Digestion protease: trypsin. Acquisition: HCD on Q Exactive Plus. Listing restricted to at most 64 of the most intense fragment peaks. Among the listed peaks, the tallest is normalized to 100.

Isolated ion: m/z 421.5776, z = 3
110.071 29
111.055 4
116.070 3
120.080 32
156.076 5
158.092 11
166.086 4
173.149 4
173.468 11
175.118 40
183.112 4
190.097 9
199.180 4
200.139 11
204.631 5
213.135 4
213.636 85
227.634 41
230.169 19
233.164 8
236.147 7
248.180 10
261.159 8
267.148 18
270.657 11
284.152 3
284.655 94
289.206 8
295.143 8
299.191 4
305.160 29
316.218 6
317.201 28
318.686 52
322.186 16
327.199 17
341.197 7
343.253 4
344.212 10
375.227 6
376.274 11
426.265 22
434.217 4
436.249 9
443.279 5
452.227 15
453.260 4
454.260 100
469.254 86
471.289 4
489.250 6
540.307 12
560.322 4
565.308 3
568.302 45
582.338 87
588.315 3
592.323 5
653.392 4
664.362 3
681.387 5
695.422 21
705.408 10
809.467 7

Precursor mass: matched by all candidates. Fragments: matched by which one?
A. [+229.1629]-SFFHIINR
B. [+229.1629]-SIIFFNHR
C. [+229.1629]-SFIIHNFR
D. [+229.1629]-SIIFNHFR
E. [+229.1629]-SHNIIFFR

E, that is, [+229.1629]-SHNIIFFR. Count of matched b and y ions: 2 for A, 2 for B, 3 for C, 3 for D and 13 for E.

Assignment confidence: near certain, 99%
Fragment matches: y1 at 175.118; y2 at 322.186; y3 at 469.254; y4 at 582.338; y5 at 695.422; y6 at 809.467; b1 at 317.201; b2 at 454.260; b2++ at 227.634; b3 at 568.302; b3++ at 284.655; b4 at 681.387; b4++ at 341.197; y1-NH3 at 158.092; y2-NH3 at 305.160; y3-NH3 at 452.227; y4-NH3 at 565.308; b2-H2O at 436.249; b4-NH3 at 664.362; a1 at 289.206; a2 at 426.265; a3 at 540.307; a4 at 653.392; int. IF-CO at 233.164; int. IF at 261.159; int. FF-CO at 267.148; int. FF at 295.143; Imm-H at 110.071; Imm-F at 120.080; cleaved tag at 230.169